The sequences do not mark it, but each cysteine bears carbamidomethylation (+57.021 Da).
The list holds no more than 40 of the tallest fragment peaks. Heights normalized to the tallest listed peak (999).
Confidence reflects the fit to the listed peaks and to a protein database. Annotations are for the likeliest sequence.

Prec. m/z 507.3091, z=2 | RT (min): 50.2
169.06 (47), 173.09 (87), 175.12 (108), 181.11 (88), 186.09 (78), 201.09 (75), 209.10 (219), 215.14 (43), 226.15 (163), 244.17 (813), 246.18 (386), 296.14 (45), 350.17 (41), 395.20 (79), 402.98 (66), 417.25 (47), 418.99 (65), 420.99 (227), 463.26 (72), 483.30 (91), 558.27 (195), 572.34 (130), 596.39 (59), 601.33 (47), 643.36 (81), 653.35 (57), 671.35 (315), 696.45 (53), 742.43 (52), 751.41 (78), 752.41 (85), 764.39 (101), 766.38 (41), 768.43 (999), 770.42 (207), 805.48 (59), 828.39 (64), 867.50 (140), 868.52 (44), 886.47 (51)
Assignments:
246.18: y2
483.30: b4
596.39: b5
768.43: b7
867.50: b8
751.41: b7-NH3
Peptide candidates:
  RNVLIGDVK | 0.98
Matched intensity: 31%; Backbone bonds with an ion: 4 of 8; Source protein: mannose-1-phosphate guanylyltransferase (xanB, O66852); Residues: 276-284; Taxon: Aquifex aeolicus
Probably co-isolated: HASVYLVPK (2+, m/z 507.29): b2 209.10, y2 244.17, b3 296.14, b4 395.20, b5 558.27, b6 671.35, b7 770.42, y7 805.48

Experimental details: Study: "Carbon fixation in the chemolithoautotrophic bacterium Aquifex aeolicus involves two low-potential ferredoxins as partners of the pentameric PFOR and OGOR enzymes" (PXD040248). Sample source (organism): Aquifex aeolicus. Peptides were produced with trypsin as the protease. Which instrument and fragmentation? Q Exactive and HCD.